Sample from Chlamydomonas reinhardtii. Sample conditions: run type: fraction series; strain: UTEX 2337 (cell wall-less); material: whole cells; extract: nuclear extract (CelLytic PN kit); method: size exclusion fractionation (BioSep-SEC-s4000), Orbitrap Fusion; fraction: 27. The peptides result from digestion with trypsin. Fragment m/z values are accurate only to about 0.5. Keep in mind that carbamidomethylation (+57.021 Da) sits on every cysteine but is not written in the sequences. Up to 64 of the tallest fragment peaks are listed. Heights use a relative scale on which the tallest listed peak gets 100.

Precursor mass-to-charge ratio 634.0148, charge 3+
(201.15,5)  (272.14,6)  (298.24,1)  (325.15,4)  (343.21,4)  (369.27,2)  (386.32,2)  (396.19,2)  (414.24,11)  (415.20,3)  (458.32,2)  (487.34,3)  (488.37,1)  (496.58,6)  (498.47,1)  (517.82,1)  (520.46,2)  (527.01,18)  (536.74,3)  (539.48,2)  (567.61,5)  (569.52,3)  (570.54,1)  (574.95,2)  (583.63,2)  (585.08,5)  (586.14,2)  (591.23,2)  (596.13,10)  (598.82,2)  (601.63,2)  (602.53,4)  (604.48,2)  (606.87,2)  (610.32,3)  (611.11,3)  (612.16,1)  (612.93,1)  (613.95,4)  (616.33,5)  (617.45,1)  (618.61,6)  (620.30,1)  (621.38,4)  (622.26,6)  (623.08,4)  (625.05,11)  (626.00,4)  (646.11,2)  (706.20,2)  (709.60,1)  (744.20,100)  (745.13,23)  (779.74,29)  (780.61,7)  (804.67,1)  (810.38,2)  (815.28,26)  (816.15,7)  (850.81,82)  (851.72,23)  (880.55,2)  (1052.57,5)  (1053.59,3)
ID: AEAAAPVAAAPATPHAEVKK
Certainty: strong
Molecular formula: C84H138N24O26
Theoretical neutral mass: 1899.0214 Da
Bonds covered: 6 of 19
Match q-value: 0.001
Fragment assignments: b2 201.15; b3 272.14; b4-18 325.15; b4 343.21; b5-18 396.19; b5 414.24; b5+i 415.20; b12-18^2 487.34; y10^2 539.48; y13^2 646.11; y15^2 744.20; y16^2 779.74; y17^2 815.28; y18^2 850.81